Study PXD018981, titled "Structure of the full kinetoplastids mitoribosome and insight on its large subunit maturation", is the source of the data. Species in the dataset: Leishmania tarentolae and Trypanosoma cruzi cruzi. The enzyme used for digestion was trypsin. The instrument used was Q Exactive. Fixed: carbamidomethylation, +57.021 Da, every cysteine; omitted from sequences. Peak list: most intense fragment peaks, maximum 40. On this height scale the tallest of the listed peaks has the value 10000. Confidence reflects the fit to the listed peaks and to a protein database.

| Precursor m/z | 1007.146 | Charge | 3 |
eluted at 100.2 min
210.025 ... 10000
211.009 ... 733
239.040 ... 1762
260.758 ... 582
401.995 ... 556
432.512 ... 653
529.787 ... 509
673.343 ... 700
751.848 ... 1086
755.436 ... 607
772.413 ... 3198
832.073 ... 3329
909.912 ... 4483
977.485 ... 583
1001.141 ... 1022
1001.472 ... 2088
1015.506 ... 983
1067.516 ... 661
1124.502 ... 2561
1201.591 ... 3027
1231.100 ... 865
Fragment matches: {"909.912": "b17^2", "772.413": "y6", "1201.591": "y10", "1124.502": "b21^2", "1001.472": "precursor-NH3^3", "1001.141": "precursor-H2O^3", "1015.506": "y8", "673.343": "y5"}
Peptide call: (-17.03)-QPTTDTRRPGVYSSSSDSVQDVLCQPR (tentative)
Measured neutral mass: 3018.416 Da